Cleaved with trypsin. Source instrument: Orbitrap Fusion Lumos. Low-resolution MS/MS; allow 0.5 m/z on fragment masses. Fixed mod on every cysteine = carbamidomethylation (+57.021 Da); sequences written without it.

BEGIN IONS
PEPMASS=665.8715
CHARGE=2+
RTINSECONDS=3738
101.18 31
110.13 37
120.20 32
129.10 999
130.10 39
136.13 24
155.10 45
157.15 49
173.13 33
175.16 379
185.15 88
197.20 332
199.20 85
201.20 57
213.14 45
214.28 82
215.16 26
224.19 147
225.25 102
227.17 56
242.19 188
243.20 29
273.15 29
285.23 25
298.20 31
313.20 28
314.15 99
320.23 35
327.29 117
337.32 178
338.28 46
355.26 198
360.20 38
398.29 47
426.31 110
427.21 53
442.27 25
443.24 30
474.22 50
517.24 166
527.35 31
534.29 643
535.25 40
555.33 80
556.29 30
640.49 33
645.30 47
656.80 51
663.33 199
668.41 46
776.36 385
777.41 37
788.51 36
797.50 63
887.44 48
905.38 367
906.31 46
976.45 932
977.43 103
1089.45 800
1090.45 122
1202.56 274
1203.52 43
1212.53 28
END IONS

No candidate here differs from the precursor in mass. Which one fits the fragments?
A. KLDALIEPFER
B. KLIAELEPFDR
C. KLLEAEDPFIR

B fits best. The b and y ions that match come to 5 for A, 14 for B and 8 for C.

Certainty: almost certain
Peak labels: 101.18 a(1); 120.20 F immonium; 157.15 y(1)-H2O; 175.16 y(1); 214.28 a(2); 224.19 b(2)-H2O; 242.19 b(2); 273.15 y(2)-NH3; 327.29 a(3); 337.32 b(3)-H2O; 355.26 b(3); 398.29 a(4); 426.31 b(4); 517.24 y(4)-NH3; 527.35 a(5); 534.29 y(4); 535.25 y(4) isotope; 555.33 b(5); 556.29 b(5) isotope; 640.49 a(6); 645.30 y(5)-H2O; 663.33 y(5); 668.41 b(6); 776.36 y(6); 777.41 y(6) isotope; 797.50 b(7); 887.44 y(7)-H2O; 905.38 y(7); 906.31 y(7) isotope; 976.45 y(8); 977.43 y(8) isotope; 1089.45 y(9); 1090.45 y(9) isotope; 1202.56 y(10); 1203.52 y(10) isotope